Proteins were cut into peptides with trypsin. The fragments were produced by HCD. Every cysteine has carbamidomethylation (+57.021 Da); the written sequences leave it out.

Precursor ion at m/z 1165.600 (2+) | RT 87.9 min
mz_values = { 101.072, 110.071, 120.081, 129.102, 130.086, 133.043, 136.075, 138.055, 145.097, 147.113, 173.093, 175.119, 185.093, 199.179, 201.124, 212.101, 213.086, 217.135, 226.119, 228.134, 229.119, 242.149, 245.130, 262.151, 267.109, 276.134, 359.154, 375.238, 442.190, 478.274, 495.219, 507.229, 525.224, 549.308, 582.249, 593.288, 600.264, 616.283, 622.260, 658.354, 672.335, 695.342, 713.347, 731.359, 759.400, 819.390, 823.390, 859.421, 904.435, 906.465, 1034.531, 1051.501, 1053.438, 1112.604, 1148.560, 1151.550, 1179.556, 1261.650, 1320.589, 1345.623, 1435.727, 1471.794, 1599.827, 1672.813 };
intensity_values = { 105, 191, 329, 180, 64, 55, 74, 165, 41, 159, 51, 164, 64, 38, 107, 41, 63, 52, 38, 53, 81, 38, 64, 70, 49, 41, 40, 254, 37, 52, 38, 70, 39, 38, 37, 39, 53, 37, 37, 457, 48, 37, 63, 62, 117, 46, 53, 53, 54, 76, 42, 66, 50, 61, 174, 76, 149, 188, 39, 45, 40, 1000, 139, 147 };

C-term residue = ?
Arginine, i.e. R.

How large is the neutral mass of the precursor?
That works out to 2329.185 Da: (m/z − 1.00728) × 2.

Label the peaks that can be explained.
mz,ion
175.119,y(1)
262.151,y(2)
375.238,y(3)
658.354,y(6)
759.400,y(7)
906.465,y(8)
1034.531,y(9)
1148.560,y(10)
1261.650,y(11)
1471.794,y(13)
1599.827,y(14)
173.093,b(2)
359.154,b(4)
731.359,b(8)
859.421,b(9)
226.119,b(3)-H2O
442.190,b(5)-H2O
600.264,b(7)-H2O
713.347,b(8)-H2O
145.097,a(2)
201.124,IS internal
228.134,LN internal
229.119,N[Deamidated]I internal
242.149,LQ internal
276.134,QF internal
101.072,immonium Q
120.081,immonium F

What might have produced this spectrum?
1) TAADTTGLQPILNQFTPAN[Deamidated]ISR (0.99)

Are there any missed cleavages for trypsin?
None present.

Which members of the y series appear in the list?
y1, y2, y3, y6, y7, y8, y9, y10, y11, y13 and y14.